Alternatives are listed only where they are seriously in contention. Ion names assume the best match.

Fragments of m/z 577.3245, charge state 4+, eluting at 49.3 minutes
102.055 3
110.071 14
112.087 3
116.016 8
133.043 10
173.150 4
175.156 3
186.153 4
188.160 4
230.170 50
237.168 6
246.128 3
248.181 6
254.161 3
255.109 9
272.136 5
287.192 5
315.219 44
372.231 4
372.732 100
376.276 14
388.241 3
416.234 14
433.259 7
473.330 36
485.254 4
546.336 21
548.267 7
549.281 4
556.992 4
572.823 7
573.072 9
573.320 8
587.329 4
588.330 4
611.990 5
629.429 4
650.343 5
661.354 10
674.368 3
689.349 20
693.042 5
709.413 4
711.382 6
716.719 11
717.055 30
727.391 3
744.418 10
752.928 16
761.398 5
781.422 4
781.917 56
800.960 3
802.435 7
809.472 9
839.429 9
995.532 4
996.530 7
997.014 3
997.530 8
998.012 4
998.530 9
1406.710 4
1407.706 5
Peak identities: 372.732 is y_4²⁺ | 781.917 is b_10²⁺ | 230.170 is intact tag | 315.219 is y_3²⁺ | 473.330 is y_2 | 689.349 is b_4 | 752.928 is y_9²⁺ | 376.276 is y_1 | 416.234 is b_2 | 744.418 is y_9-NH3²⁺ | 661.354 is a_4 | 133.043 is immonium C(cam) | 839.429 is b_11²⁺ | 809.472 is y_10²⁺ | 573.072 is precursor-NH3⁴⁺ | 573.320 is precursor-NH3⁴⁺ 13C | 548.267 is a_3 | 572.823 is precursor-H2O⁴⁺ | 802.435 is b_5 | 237.168 is y_2²⁺ | 611.990 is b_12³⁺ | 287.192 is b_1 | 272.136 is internal-DR | 629.429 is y_3 | 709.413 is y_8²⁺ | 112.087 is immonium R-NH3 | 388.241 is a_2 | 800.960 is y_10-NH3²⁺ | 102.055 is immonium E | 254.161 is internal-RP | 674.368 is internal-SNK(tmt)D
Likeliest peptide: (tmt)-GEC(cam)IISSNK(tmt)DDRPK(tmt)
Reliability: high, 99%
Modifications: a TMT 6/10/11-plex tag on the N-terminus, carbamidomethylation on C3, a TMT 6/10/11-plex tag on K9 and a TMT 6/10/11-plex tag on K14
Theoretical neutral mass: 2305.2669 Da
Precursor mass error: +0.9 ppm
Intensity explained: 69%
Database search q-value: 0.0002
Protein match: Afamin (AFM, A0A8I3NCZ8)
Protein's organism: Canis lupus
Order not fixed by the main ion series: C3-I4, S7-D10

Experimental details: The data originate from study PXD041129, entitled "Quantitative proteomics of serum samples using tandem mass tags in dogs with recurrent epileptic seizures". The sample under study is from Canis lupus. Experimental condition: material: serum. Proteins were cut into peptides with trypsin. The instrument in this experiment was Q Exactive.